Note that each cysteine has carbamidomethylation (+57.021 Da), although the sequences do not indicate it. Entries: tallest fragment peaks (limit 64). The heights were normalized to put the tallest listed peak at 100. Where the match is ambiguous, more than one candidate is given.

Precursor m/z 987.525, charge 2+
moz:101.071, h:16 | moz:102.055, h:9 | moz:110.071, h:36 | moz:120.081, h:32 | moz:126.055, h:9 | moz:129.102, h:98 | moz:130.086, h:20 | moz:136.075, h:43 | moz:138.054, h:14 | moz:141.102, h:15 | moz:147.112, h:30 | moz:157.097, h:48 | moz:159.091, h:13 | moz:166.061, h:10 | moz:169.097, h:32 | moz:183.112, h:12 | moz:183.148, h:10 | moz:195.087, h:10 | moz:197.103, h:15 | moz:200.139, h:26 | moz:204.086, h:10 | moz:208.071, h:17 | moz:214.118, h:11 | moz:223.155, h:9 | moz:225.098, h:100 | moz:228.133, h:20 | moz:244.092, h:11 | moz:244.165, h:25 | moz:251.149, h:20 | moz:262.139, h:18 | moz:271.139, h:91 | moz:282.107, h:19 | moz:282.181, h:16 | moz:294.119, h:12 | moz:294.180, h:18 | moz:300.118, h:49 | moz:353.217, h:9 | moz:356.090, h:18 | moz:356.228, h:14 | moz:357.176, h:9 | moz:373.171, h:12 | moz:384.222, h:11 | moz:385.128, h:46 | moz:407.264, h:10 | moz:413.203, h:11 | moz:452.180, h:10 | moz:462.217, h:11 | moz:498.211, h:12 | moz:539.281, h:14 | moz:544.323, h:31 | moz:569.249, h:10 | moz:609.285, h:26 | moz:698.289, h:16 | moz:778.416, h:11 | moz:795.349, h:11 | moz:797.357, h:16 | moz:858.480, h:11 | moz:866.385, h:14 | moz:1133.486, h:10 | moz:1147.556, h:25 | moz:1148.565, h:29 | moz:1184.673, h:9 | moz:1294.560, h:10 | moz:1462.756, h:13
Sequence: GVNLQDYLNVTNVHLFK
Posterior probability: 99%
PTMs: none
Intensity explained: 39%
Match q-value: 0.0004
Annotated peaks: 101.071 = Q immonium, 110.071 = H immonium, 120.081 = F immonium, 129.102 = a2, 130.086 = y1-17, 136.075 = Y immonium, 147.112 = y1, 157.097 = b2, 271.139 = b3, 294.180 = y2, 356.228 = a4, 357.176 = int. LQD, 384.222 = b4, 407.264 = y3, 544.323 = y4, 858.480 = y7, 1184.673 = y10, 1462.756 = y12
Apparently also in the isolation window: SHCIAEVKEDDLPSDLPALAADFAEDK, charge 3, m/z 986.13; its peaks: 225.098 = b2, 262.139 = y2, 385.128 = b3, 462.217 = y4, 498.211 = b4, 569.249 = b5, 609.285 = y5, 698.289 = b6, 795.349 = y7, 797.357 = b7, 866.385 = y8, 1147.556 = y11

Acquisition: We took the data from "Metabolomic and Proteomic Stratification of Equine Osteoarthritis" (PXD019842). Sample source (organism): Equus caballus. Experimental condition: material: synovial fluid; extract: ProteoMiner depleted. The proteins were cleaved with trypsin. Acquisition instrument: Q Exactive.